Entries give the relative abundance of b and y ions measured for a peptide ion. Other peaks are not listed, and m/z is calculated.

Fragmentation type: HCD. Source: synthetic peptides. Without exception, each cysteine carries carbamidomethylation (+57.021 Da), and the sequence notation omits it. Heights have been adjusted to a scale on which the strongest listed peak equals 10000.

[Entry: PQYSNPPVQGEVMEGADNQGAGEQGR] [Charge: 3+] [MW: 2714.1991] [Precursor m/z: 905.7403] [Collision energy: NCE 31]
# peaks
175.119(8237) "y1"
226.119(3159) "b2"
232.140(3430) "y2"
309.154(804) "y6^2+"
360.199(5371) "y3"
389.182(333) "b3"
401.694(510) "y8^2+"
476.214(706) "b4"
489.242(1410) "y4"
516.229(1616) "y10^2+"
546.263(10000) "y5"
590.257(5747) "b5"
617.300(1589) "y6"
674.322(5981) "y7"
784.362(425) "b7"
824.355(495) "y16^2+"
883.431(1345) "b8"
916.423(2837) "y9"
966.429(1677) "y19^2+"
1011.489(506) "b9"
1014.956(853) "y20^2+"
1031.450(3975) "y10"
1063.482(5308) "y21^2+"
1102.487(1654) "y11"
1159.509(7520) "y12"
1197.553(3843) "b11"

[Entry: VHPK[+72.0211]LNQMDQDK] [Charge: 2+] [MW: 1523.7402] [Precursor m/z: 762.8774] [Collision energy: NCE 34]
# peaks
147.113(888) "y1"
237.135(9932) "b2"
262.140(801) "y2"
390.198(474) "y3"
505.225(980) "y4"
636.266(784) "y5"
644.814(3674) "y10^2+"
713.343(782) "y11^2+"
764.324(394) "y6"
878.367(1689) "y7"
991.451(2351) "y8"
1191.567(1039) "y9"
1288.620(10000) "y10"

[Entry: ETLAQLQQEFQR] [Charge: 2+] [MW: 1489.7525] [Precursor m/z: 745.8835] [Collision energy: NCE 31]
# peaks
175.119(4688) "y1"
231.098(3337) "b2"
303.178(2281) "y2"
344.182(2778) "b3"
415.219(1710) "b4"
418.206(239) "y6^2+"
450.246(3542) "y3"
474.749(69) "y7^2+"
538.778(274) "y8^2+"
543.277(936) "b5"
574.296(109) "y9^2+"
579.289(2856) "y4"
630.838(26) "y10^2+"
656.361(738) "b6"
707.347(6382) "y5"
784.420(36) "b7"
835.406(10000) "y6"
912.479(93) "b8"
948.490(9248) "y7"
1041.521(308) "b9"
1076.548(8374) "y8"
1147.585(5161) "y9"
1260.670(1195) "y10"
1316.648(76) "b11"
1361.717(24) "y11"

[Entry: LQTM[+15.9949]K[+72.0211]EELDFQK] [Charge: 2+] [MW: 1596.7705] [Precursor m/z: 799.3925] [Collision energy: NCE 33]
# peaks
147.113(8589) "y1"
242.150(10000) "b2"
275.171(1156) "y2"
343.198(2224) "b3"
422.240(5918) "y3"
537.267(5737) "y4"
650.351(4507) "y5"
779.393(4861) "y6"
908.436(7993) "y7"
1108.552(5469) "y8"
1255.588(1923) "y9"
1356.635(4329) "y10"